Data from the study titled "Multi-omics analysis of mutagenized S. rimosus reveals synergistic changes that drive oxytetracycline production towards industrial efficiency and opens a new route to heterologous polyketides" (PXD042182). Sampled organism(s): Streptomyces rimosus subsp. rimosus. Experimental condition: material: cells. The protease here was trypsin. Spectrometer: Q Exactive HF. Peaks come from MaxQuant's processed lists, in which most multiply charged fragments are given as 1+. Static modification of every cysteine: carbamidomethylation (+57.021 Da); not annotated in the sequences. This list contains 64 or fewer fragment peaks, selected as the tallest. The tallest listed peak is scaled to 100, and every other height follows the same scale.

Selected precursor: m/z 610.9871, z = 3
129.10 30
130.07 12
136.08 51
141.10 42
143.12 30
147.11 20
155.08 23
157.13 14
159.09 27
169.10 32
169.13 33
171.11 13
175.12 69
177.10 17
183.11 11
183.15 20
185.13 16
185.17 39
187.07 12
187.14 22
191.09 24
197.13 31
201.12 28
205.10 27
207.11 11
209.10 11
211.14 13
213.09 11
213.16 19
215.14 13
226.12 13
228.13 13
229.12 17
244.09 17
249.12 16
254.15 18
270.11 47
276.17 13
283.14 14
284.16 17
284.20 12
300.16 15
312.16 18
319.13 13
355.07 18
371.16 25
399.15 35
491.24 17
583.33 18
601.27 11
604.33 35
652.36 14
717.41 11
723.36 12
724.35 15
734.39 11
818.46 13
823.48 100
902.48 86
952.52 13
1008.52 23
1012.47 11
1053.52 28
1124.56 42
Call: AHAASYIEGLTILANMR (0.90)
Mods: none | Theoretical neutral mass: 1829.9458 Da | Protein match: alanine transaminase (alaA1, A0ABY3Z0H4) | Position in protein: 257-273 | Observed mass: 1829.939 Da | Stretches of unproven order: A1-H2, A3-Y6, I7-L10, A14-M16
Peak annotations: 136.08: immonium Y | 175.12: y1+ | 191.09: b2-H2O+ | 209.10: b2+ | 491.24: y4+ | 601.27: b6+ | 604.33: y5+ | 717.41: y6+ | 818.46: y7+